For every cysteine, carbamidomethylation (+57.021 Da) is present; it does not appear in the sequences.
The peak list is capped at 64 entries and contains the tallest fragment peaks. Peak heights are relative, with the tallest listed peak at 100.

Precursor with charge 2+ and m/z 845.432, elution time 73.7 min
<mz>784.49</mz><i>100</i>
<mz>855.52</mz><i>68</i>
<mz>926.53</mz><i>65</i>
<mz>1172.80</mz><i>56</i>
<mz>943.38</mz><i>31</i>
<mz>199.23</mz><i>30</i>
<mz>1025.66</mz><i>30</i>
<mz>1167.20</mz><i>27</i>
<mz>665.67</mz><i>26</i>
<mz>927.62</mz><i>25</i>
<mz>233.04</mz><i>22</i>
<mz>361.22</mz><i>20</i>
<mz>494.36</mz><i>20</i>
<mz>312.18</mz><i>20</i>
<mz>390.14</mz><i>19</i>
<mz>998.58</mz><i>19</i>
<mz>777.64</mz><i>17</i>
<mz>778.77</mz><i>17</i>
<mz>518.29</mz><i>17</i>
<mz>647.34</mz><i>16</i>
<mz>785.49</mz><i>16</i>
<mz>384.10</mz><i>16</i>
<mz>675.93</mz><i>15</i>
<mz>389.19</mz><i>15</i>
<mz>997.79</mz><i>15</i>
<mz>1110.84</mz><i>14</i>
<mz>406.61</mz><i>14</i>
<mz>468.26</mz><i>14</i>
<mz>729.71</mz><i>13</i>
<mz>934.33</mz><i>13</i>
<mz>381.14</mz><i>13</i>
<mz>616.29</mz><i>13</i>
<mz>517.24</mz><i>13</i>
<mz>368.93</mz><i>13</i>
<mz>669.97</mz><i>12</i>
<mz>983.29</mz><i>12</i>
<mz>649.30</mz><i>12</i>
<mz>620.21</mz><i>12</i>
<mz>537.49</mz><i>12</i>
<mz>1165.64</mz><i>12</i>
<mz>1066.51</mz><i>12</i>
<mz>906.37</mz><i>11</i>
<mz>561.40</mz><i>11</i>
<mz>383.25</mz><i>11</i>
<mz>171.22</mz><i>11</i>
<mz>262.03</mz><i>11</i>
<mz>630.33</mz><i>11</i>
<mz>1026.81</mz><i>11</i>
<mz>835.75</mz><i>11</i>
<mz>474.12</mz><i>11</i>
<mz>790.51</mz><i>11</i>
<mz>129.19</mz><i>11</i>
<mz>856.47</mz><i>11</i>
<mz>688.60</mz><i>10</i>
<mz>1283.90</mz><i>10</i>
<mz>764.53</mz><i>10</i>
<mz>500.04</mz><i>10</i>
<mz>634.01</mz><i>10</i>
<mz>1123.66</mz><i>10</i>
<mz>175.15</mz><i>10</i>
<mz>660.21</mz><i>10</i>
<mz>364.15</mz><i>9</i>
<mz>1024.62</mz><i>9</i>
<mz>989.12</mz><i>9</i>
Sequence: AGPYEFVAAPAVDLNR (almost certain)
Modified residues: none
Chemical formula: C77H116N20O23
Calculated mass: 1688.8522 Da
Bonds covered: 10 of 15
Peptide ends: one end was not made by the enzyme
Peak annotations:
784.49 y(7)
855.52 y(8)
926.53 y(9)
1172.80 y(11)
1025.66 y(10)
927.62 y(9) isotope
361.22 a(4)
518.29 b(5)
647.34 b(6)-H2O
785.49 y(7) isotope
389.19 b(4)
616.29 y(5)
517.24 y(4)
906.37 b(9)
1026.81 y(10) isotope
129.19 b(2)
856.47 y(8) isotope
764.53 b(7)
175.15 y(1)

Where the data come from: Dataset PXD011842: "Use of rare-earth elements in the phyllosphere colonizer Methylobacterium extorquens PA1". Species: Methylorubrum extorquens PA1. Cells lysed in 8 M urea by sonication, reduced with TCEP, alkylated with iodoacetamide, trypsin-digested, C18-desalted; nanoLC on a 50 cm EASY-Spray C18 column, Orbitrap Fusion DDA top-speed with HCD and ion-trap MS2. Experimental condition: strain: PA1; material: bacterial cells. The sample was digested using trypsin. The spectra come from Orbitrap Fusion, and fragmentation was by HCD. The fragment scans are low resolution (about ±0.5 m/z).